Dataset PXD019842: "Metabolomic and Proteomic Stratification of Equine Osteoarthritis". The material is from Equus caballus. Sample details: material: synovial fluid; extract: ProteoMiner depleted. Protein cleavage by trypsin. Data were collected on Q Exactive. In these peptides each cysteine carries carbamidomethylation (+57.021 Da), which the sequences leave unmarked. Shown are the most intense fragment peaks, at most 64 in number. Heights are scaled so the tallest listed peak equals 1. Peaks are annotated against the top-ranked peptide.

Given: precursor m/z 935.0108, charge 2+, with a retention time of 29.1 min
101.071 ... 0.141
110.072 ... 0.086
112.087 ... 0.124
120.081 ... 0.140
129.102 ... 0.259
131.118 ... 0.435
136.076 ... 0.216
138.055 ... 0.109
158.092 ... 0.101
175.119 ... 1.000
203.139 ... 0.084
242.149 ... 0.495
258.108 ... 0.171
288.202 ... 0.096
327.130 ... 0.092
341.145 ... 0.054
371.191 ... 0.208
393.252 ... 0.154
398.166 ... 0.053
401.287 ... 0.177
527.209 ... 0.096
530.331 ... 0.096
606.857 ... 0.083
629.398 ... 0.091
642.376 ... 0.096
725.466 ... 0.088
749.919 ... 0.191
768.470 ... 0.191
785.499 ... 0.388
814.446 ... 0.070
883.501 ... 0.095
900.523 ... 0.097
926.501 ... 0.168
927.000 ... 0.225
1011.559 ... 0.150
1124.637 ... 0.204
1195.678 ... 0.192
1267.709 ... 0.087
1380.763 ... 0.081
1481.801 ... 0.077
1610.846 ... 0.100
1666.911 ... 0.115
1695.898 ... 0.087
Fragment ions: {"101.07": "immonium Q", "112.09": "immonium R-NH3", "158.09": "y1-NH3", "175.12": "y1", "242.15": "b2", "258.11": "int(QE)", "288.20": "y2", "371.19": "b3", "401.29": "y3", "530.33": "y4", "606.86": "y10^2+", "642.38": "y11^2+", "749.92": "y13^2+", "768.47": "y6-NH3", "785.50": "y6", "814.45": "y14^2+", "883.50": "y7-NH3", "900.52": "y7", "926.50": "precursor-NH3^2+", "927.00": "precursor-NH3^2+ iso1", "1011.56": "y8-NH3", "1124.64": "y9-NH3", "1195.68": "y10-NH3", "1380.76": "y12-NH3", "1481.80": "y13-NH3", "1610.85": "y14-NH3"}
Candidate: LQETNAALQDVRELLR
Confidence: confident
Not ruled out: none found
Mods: none
Chemical formula: C79H137N25O27
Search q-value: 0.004
Organism: Equus caballus
Specificity: one end was not made by the enzyme
Stretches of unproven order: L1-Q2, T4-N5, A7-Q9, V11-R12